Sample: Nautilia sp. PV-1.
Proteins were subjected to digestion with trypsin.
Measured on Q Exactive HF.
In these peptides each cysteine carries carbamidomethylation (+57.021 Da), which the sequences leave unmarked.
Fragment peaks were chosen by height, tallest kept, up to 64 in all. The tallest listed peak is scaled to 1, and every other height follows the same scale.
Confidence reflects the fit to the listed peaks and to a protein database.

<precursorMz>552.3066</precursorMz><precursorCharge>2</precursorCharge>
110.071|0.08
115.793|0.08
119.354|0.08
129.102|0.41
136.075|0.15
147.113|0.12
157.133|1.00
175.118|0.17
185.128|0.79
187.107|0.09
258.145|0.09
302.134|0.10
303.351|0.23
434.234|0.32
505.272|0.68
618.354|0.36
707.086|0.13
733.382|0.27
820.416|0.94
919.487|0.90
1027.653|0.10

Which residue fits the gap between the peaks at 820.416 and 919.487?
With a residue mass of 99.068, valine (V) matches the gap of 99.071.

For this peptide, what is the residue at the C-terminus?
Arginine, i.e. R.

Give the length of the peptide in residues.
It contains 11 residues.

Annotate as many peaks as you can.
157.13 a2 | 175.12 y1 | 185.13 b2 | 187.11 int VS | 302.13 int VSD | 434.23 y4 | 505.27 y5 | 618.35 y6 | 733.38 y7 | 820.42 y8 | 919.49 y9

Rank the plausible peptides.
AIVSDIAGTTR
Estimated probability: 99%

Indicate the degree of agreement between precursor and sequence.
Since the calculated m/z is 552.3064, the error works out to +0.4 ppm.

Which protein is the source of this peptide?
tRNA modification GTPase MnmE (mnmE, B9L9D9, Nautilia profundicola), residues 238 to 248.

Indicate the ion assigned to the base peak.
That's a2 at m/z 157.133, in other words the first 2 residues (AI), charge 1+, minus CO.

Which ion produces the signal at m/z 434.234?
You are looking at y4 at m/z 434.234, which corresponds to the last 4 residues (GTTR), charge 1+.